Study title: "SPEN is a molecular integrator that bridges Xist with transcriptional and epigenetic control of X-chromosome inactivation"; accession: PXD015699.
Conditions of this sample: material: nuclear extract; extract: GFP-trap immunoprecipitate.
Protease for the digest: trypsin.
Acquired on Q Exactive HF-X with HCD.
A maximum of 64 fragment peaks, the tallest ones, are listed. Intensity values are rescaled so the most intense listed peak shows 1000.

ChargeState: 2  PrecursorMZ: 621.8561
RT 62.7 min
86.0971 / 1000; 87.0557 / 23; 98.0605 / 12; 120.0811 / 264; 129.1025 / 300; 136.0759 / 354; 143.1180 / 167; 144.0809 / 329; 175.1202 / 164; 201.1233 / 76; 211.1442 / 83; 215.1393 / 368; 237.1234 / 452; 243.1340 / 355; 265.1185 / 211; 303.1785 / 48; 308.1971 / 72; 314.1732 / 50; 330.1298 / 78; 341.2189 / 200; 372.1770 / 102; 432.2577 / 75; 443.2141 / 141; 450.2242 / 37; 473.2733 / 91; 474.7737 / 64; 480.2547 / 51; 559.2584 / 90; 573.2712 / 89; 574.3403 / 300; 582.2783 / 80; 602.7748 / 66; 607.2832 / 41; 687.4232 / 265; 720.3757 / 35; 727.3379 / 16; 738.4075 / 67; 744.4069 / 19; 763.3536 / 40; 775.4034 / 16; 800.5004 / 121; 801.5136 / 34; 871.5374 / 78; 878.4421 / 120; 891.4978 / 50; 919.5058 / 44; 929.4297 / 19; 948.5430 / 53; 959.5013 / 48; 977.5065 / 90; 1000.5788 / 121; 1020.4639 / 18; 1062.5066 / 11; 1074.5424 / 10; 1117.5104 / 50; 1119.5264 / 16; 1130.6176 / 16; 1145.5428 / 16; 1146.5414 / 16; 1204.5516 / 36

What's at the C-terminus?
Arginine, R.

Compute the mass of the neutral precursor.
1241.698 Da, which is the difference m/z − 1.00728 multiplied by 2.

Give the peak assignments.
{"175.12": "y1", "303.18": "y3", "687.42": "y7", "800.50": "y8", "871.54": "y9", "1000.58": "y10", "243.13": "b2", "372.18": "b3", "443.21": "b4", "215.14": "a2", "314.17": "internal EAI", "330.13": "internal EEA", "86.10": "imm. L/I"}

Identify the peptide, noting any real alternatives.
LEEAILGTIGAR, almost certain
Looks chimeric with: AHLDHIPDYTPPLLTTISPEQESDERK [z=5] - y3 432.26, y8 1020.46, b9 1062.51, y9 1117.51, y10 1204.55